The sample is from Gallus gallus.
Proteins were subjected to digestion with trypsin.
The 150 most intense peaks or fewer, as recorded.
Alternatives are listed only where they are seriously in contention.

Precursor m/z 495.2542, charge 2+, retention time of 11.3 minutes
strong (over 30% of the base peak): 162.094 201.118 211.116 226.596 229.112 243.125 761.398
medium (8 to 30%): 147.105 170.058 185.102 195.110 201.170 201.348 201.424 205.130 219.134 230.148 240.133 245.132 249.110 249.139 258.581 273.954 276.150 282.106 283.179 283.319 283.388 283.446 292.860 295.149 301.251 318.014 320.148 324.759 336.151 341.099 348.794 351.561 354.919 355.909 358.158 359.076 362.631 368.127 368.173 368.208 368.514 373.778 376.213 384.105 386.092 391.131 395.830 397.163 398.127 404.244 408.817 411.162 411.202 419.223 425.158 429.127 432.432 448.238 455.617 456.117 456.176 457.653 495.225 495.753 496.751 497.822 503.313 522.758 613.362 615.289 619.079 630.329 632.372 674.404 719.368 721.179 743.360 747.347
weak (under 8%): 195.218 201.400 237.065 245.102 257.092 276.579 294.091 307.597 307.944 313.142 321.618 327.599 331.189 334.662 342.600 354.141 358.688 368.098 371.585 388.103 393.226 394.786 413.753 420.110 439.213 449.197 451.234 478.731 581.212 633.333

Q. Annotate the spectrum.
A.
276.150 → y2+ +EK
404.244 → y3+ +K
503.313 → y4+ +V
632.372 → y5+ +E
761.398 → y6+ +E
229.112 → b2+ +DL
358.158 → b3+ +E
201.118 → a2+

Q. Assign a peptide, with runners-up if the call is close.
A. DLEEVKEK (99%)

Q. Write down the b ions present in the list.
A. b2 and b3.

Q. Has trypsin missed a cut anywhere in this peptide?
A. The enzyme failed to cut after K6, giving a count of 1.

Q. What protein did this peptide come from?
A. Apolipoprotein A-I (APOA1, P08250), residues 112 to 119.